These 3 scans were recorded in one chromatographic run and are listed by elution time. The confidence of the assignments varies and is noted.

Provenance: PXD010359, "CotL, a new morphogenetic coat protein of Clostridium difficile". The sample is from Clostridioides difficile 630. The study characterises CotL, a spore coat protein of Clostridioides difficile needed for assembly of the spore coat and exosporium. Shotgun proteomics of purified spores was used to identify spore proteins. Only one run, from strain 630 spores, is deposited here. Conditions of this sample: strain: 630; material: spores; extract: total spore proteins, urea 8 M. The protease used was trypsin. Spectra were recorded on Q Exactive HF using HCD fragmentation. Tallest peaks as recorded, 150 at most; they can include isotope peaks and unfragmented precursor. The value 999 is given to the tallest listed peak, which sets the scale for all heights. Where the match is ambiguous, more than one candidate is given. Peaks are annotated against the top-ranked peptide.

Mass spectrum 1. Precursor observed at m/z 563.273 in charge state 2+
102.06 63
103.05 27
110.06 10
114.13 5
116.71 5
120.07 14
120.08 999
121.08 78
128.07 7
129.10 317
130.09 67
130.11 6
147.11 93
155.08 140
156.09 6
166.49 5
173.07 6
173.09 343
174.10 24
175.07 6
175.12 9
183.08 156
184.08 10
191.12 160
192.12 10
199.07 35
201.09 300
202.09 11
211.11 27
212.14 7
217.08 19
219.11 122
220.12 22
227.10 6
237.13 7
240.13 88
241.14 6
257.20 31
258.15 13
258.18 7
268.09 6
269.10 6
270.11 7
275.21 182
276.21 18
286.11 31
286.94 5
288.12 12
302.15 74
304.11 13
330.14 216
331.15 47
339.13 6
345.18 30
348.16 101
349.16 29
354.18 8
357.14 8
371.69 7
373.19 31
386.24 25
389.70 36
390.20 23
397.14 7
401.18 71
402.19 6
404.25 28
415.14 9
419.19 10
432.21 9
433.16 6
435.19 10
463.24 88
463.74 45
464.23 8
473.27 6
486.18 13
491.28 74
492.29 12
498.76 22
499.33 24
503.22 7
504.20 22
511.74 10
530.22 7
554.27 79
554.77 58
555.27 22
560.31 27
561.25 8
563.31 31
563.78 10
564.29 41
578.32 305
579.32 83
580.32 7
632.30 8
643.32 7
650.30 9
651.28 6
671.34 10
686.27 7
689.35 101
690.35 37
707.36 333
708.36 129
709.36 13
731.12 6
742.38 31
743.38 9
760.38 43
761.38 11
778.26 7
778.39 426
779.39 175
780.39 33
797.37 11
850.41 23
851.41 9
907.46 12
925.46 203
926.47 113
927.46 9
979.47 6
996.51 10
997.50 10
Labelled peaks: y1 +K at 147.11 | y6 at 778.39 | y6 2+ at 389.70 | y7 +F at 925.46 | y7 2+ at 463.24 | y8 +A at 996.51 | y8 2+ at 498.76 | b2 +EA at 201.09 | b3 +F at 348.16 | y1-H2O at 129.10 | y1-NH3 at 130.09 | y6-H2O at 760.38 | y7-H2O at 907.46 | y8-NH3 at 979.47 | b2-H2O at 183.08 | b3-H2O at 330.14 | a1 at 102.06 | a2 at 173.09 | p-H2O 2+ at 554.27 | internal AF-CO at 191.12 | internal AF at 219.11 | imm F at 120.08 | imm F isotope at 121.08 | y1-H2O isotope at 130.11 | a2 isotope at 174.10 | b2-H2O isotope at 184.08 | internal AF-CO isotope at 192.12 | b2 isotope at 202.09 | internal AF isotope at 220.12 | b3-H2O isotope at 331.15 | b3 isotope at 349.16 | y6 2+ isotope at 390.20 | y7 2+ isotope at 463.74 | y7 2+ 2nd isotope at 464.23 | p-H2O 2+ isotope at 554.77 | p-H2O 2+ 2nd isotope at 555.27 | y6-H2O isotope at 761.38 | y6 isotope at 779.39 | y7 isotope at 926.47
Top candidate: EAFVDRM[Oxidation]NK
Assignment confidence: toss-up, 45%

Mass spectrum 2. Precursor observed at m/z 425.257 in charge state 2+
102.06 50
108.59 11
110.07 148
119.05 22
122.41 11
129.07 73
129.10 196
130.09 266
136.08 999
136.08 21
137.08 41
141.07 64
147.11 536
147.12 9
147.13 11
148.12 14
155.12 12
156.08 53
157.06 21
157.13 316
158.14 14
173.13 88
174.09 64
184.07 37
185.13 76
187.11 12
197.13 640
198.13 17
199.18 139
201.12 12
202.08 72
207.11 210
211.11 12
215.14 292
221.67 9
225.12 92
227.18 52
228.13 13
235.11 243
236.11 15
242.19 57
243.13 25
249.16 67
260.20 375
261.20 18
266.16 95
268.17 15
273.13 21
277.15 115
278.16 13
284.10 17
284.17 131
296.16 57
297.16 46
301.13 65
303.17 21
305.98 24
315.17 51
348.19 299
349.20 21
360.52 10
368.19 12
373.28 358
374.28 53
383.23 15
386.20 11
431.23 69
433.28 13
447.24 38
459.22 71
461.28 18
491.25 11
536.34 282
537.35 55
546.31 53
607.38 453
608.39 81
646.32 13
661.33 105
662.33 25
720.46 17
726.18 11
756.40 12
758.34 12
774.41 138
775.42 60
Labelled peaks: y1 +K at 147.11 | y2 +I at 260.20 | y3 +L at 373.28 | y4 +Y at 536.34 | y5 +A at 607.38 | y6 +L at 720.46 | b2 +EL at 243.13 | y1-H2O at 129.10 | y1-NH3 at 130.09 | y2-H2O at 242.19 | b2-H2O at 225.12 | b3-H2O at 296.16 | b4-H2O at 459.22 | a1 at 102.06 | a2 at 215.14 | internal LA-CO at 157.13 | internal LA at 185.13 | internal LI-CO at 199.18 | internal AY-CO at 207.11 | internal LI at 227.18 | internal AY at 235.11 | internal YL-CO at 249.16 | internal YL at 277.15 | internal LAY at 348.19 | internal LAYL at 461.28 | imm Y at 136.08 | imm Y isotope at 137.08 | y1 isotope at 148.12 | internal LA-CO isotope at 158.14 | internal AY isotope at 236.11 | y2 isotope at 261.20 | internal YL isotope at 278.16 | internal LAY isotope at 349.20 | y3 isotope at 374.28 | y4 isotope at 537.35 | y5 isotope at 608.39
Top candidate: ELAYLIK
Assignment confidence: near certain, 98%
Explained intensity: 70% | From protein: Iron hydrogenase (hydA, Q180F8)

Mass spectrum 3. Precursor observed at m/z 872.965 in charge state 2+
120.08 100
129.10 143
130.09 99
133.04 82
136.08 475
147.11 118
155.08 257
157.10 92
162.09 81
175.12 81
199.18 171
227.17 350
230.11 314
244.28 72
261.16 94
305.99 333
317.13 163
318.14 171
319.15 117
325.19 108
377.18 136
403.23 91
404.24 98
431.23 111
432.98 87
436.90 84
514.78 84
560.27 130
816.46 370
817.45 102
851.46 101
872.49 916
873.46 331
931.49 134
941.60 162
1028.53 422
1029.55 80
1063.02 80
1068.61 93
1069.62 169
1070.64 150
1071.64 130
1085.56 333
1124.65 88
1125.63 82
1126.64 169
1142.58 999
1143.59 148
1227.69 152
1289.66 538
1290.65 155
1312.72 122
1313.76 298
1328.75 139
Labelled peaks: no assignments
Top candidate: not identified